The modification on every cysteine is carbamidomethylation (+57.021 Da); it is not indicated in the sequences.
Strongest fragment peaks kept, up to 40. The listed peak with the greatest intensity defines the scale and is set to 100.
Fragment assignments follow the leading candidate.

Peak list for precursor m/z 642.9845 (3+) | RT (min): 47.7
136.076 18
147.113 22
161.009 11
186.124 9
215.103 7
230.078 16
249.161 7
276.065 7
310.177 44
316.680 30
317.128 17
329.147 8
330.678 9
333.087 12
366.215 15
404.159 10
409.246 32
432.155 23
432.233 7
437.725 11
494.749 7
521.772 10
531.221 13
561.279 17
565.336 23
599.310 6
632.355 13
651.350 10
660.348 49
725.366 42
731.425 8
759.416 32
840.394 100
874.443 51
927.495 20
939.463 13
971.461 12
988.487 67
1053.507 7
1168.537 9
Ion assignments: immonium Y at 136.076; y1 at 147.113; int. VD at 215.103; int. DN at 230.078; int. DC at 276.065; y2 at 310.177; int. CGV at 317.128; int. VDN at 329.147; b5 2+ at 330.678; int. DCG at 333.087; y3 at 409.246; int. VDCG at 432.155; b3 at 432.233; b7 2+ at 437.725; b8 2+ at 494.749; b4 at 561.279; y5 at 565.336; a5 at 632.355; b5 at 660.348; y6 at 725.366; a6 at 731.425; b6 at 759.416; y7 at 840.394; b7 at 874.443; y8 at 939.463; b8-NH3 at 971.461; b8 at 988.487; y9 at 1053.507; y10 at 1168.537
Putative peptide: FQREVVDNVDCGVVYK (near certain, 99%)
Molecular formula: C84H131N23O27S | Matched intensity: 83% | Protein match: Adhesin domain-containing protein (Esi_0024_0144, D8LJ91) | Residues: 78-93 | Organism: Ectocarpus siliculosus | Precursor neutral mass: 1925.932 Da | Residues whose order the peaks leave open: F1-R3, G12-V13

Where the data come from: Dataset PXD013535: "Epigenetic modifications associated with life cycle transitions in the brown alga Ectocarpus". The sample is from Ectocarpus siliculosus. Recorded for this sample: strain: Ec32; material: histones from isolated nuclei; extract: acid-extracted histones, SDS-PAGE gel band, protease digest. Protein cleavage by trypsin. Run on Q Exactive HF-X, fragmented with HCD.